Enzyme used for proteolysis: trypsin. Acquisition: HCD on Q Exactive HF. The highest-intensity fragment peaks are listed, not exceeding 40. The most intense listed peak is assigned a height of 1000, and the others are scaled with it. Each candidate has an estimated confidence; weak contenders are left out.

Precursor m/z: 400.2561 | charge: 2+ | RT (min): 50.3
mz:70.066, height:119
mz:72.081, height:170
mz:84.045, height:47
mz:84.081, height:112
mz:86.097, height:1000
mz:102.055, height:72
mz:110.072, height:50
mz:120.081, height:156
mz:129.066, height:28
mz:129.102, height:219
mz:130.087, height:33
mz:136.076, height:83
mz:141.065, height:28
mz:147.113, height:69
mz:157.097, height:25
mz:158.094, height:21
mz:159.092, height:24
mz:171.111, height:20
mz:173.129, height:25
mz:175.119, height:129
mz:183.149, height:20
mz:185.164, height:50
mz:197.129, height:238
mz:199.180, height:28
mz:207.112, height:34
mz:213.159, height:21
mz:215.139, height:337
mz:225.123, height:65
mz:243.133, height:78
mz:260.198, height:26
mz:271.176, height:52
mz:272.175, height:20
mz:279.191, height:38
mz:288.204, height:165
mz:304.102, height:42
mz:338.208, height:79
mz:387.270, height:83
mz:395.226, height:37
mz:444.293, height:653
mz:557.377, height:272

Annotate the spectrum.
175.12 y1, 288.20 y2, 387.27 y3, 444.29 y4, 557.38 y5, 279.19 y5²⁺, 243.13 b2, 158.09 y1-NH3, 271.18 y2-NH3, 225.12 b2-H2O, 338.21 b3-H2O, 395.23 b4-H2O, 102.06 a1, 215.14 a2, 129.10 GV-CO internal, 157.10 GV internal, 171.11 LG internal, 185.16 VL-CO internal, 213.16 VL internal, 72.08 immonium V, 84.05 immonium E-H2O, 86.10 immonium L/I

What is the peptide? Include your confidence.
ELLGVLR (99%)

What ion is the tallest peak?
It is immonium L/I at m/z 86.097: the immonium ion of leucine or isoleucine.

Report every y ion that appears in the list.
y1, y2, y3, y4 and y5.

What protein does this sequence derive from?
GlcNAc-PI de-N-acetylase (SAMN05192545_1614, A0ABY0UEM6, Maribacter dokdonensis), residues 91 to 97; number of other genes with the same peptide: 3.